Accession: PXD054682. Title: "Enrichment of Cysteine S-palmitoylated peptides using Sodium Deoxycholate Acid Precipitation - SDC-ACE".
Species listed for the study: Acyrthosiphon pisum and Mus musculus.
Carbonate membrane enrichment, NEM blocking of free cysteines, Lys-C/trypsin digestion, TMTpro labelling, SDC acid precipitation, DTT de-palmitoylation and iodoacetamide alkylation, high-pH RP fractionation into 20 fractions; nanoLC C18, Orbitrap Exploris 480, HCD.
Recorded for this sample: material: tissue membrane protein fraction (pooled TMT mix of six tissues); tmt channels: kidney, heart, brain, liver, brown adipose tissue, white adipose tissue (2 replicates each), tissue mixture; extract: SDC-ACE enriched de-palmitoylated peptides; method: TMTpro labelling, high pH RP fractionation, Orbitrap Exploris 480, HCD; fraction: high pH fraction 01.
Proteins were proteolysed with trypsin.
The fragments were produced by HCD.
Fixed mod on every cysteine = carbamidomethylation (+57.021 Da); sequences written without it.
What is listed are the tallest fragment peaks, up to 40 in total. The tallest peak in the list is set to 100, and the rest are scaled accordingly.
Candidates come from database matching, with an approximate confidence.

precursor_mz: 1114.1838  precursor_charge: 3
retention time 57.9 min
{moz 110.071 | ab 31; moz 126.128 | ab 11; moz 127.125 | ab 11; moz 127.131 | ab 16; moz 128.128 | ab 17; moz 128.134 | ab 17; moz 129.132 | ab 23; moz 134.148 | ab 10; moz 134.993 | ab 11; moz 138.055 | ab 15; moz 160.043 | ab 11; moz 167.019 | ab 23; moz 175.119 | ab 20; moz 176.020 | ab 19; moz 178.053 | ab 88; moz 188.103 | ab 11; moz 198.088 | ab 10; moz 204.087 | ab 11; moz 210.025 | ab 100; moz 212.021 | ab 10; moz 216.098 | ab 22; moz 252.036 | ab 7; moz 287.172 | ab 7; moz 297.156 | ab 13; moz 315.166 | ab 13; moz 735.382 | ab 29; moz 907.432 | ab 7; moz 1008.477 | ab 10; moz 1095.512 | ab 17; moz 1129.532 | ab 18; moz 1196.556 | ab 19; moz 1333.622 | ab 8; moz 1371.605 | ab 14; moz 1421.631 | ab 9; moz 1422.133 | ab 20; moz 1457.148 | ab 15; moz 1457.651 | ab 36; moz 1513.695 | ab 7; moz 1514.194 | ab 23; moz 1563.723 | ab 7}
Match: NTVIATGGYGRTYFSCTSAHTSTGDGTAMVTR - 0.90
Molecular formula: C139H218N42O50S2; Precursor mass error: +1.4 ppm; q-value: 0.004; Protein: Succinate dehydrogenase [ubiquinone] flavoprotein subunit, mitochondrial (Sdha, Q8K2B3); Position in protein: 251-282; Protein's organism: Mus musculus; Order not fixed by the main ion series: N1-T2, T6-A19, G24-D25, G26-T31
Marked peaks:
ion	m/z
y1	175.119
y7	735.382
y9	907.432
y10	1008.477
y11	1095.512
y12	1196.556
y13	1333.622
y27(2+)	1421.631
y28(2+)	1457.148
y29(2+)	1513.695
b2	216.098
b3	315.166
b2-H2O	198.088
b3-H2O	297.156
a2	188.103
a3	287.172
immonium H	110.071
y27(2+) iso1	1422.133
y28(2+) iso1	1457.651
y29(2+) iso1	1514.194